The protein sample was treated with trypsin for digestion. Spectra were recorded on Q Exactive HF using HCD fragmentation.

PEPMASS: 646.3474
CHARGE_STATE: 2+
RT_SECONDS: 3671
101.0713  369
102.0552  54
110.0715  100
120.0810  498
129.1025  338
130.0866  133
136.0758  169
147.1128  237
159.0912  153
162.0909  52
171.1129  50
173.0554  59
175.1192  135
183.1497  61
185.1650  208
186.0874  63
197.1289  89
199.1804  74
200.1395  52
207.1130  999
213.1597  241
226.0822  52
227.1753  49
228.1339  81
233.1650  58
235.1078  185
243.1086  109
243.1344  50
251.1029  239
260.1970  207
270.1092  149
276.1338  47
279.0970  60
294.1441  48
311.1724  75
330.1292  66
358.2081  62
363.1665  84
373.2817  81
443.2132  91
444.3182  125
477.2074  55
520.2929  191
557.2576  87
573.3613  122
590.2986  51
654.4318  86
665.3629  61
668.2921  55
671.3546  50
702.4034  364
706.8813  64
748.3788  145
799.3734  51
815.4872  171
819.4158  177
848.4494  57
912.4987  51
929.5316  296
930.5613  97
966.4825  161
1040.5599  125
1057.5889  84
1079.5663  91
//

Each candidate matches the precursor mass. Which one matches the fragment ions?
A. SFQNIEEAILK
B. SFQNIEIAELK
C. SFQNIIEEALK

Option A: SFQNIEEAILK. Matched b and y ions by option: 13 for A, 11 for B and 10 for C.

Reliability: near certain, 99%
Assigned peaks: 207.11 a2+ | 120.08 Imm-F | 101.07 Imm-Q | 702.40 y6+ | 129.10 y1-H2O+ | 929.53 y8+ | 147.11 y1+ | 260.20 y2+ | 520.29 y9-H2O++ | 235.11 b2+ | 815.49 y7+ | 130.09 y1-NH3+ | 1040.56 y9-NH3+ | 444.32 y4+ | 573.36 y5+ | 243.11 internal-QN | 443.21 internal-IEEA | 363.17 b3+ | 1057.59 y9+ | 373.28 y3+ | 228.13 internal-NI | 199.18 internal-IL-CO | 330.13 internal-EEA | 477.21 b4+ | 102.06 Imm-E | 200.14 internal-NI-CO | 590.30 b5+ | 912.50 y8-NH3+ | 243.13 internal-IE | 227.18 internal-IL | 276.13 internal-FQ
Probable co-eluting peptide: LVLFATGMGNIR (2+, m/z 646.36): 175.12 y1+ | 213.16 b2+ | 748.38 y7+ | 819.42 y8+ | 966.48 y9+ | 1079.57 y10+